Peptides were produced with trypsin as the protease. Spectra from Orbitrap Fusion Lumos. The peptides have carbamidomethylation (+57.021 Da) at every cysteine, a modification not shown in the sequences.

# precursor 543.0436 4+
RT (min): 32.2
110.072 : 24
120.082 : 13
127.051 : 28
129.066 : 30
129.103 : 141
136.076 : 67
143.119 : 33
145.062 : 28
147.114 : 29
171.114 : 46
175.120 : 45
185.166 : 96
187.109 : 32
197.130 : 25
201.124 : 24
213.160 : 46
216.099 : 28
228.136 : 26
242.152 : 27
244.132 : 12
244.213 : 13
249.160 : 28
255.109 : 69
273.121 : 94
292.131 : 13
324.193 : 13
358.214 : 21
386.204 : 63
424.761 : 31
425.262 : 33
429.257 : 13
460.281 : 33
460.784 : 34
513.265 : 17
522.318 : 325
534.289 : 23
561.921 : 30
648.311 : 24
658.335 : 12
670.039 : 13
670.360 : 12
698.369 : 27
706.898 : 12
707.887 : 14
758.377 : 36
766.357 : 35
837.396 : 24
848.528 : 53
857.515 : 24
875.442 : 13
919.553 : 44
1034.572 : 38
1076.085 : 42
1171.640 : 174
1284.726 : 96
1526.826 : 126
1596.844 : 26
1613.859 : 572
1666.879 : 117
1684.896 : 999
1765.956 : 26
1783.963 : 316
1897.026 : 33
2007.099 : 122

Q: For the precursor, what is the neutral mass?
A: Take the m/z, subtract 1.00728, multiply what remains by 4, and you get 2168.145 Da.

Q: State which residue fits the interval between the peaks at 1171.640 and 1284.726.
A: Taking the difference yields 113.086, in agreement with leucine or isoleucine (L/I), residue mass 113.084.

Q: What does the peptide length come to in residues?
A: It has 20 residues.

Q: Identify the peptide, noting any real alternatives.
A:
* GSQLVASNQLHDAPTKPHIR (high, 99%)

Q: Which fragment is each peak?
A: y(15) = 1684.896 | y(14) = 1613.859 | y(4) = 522.318 | y(16) = 1783.963 | y(10) = 1171.640 | y(13) = 1526.826 | y(18)-H2O = 2007.099 | y(15)-H2O = 1666.879 | y(11) = 1284.726 | LV-CO internal = 185.166 | b(3) = 273.121 | b(3)-H2O = 255.109 | b(4) = 386.204 | LV internal = 213.160 | VA internal = 171.114 | y(1) = 175.120 | y(8) = 919.553 | y(9) = 1034.572 | y(8)++ 13C = 460.784 | y(3) = 425.262 | VA-CO internal = 143.119 | y(8)++ = 460.281 | y(7)++ = 424.761 | b(2) = 145.062 | b(2)-H2O = 127.051 | SQ internal = 216.099 | QL internal = 242.152 | y(14)-NH3 = 1596.844 | y(16)-H2O = 1765.956 | imm. H = 110.072 | y(12)++ = 706.898

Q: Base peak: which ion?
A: At m/z 1684.896: y(15), corresponding to the last 15 residues (ASNQLHDAPTKPHIR), charge 1+.